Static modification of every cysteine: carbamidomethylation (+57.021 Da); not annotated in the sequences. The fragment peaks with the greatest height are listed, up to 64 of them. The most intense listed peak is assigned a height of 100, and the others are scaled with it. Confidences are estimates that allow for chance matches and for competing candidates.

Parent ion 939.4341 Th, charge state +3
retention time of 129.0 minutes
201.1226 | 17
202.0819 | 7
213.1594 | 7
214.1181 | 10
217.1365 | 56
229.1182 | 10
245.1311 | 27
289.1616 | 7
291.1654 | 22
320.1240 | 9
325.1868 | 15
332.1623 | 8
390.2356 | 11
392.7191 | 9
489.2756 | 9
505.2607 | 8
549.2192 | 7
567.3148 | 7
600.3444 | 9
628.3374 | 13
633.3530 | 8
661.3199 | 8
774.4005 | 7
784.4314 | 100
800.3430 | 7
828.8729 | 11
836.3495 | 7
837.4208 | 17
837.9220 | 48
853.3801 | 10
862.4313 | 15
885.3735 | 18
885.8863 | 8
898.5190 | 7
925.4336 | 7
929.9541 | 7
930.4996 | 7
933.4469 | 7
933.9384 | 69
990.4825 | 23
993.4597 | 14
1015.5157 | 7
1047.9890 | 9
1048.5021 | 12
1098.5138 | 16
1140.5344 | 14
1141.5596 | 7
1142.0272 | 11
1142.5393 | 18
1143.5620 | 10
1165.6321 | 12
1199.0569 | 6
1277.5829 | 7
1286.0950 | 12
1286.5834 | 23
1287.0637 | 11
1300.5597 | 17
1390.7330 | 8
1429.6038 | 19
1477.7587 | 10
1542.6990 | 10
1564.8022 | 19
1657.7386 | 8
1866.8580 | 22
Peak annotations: 291.1654: y3 | 390.2356: y4 | 505.2607: y5 | 633.3530: y6 | 862.4313: y8 | 993.4597: y9 | 1140.5344: y10 | 1300.5597: y11 | 1429.6038: y12 | 1542.6990: y13 | 828.8729: y14++ | 1866.8580: y16 | 933.9384: y16++ | 990.4825: y17++ | 1047.9890: y18++ | 1098.5138: y19++ | 1142.0272: y20++ | 1199.0569: y21++ | 1286.0950: y23++ | 245.1311: b2 | 332.1623: b3 | 836.3495: b8 | 925.4336: y16-NH3++ | 1277.5829: y23-NH3++ | 1141.5596: b11-H2O | 1142.5393: b11-NH3 | 1657.7386: b15-H2O | 217.1365: a2 | 202.0819: internal SN | 325.1868: internal PLN | 567.3148: internal PLNIE
Suggested sequence: LMSSNSTDLPLNIECFMNDKDVSGK picked at isotope +1 0.80 or LMSSN[+0.9840]STDLPLNIECFMNDKDVSGK 0.10
Species: Homo sapiens
Another precursor seems to contribute: EVFGDLLLTKPTEASADQLPSPSQLR (3+, m/z 938.16): 229.1182: b2 | 600.3444: y5 | 661.3199: b6 | 774.4005: b7 | 784.4314: y7

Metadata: The analysed material came from Homo sapiens. Sample conditions: material: colon mucosal biopsy (sigmoid colon); clinical group: healthy; treatment: snap frozen; time: 0 min before stabilization; method: label-free nanoLC-MS/MS, Q Exactive Plus, positive HCD. The proteins underwent trypsin digestion. Fragmentation technique: HCD.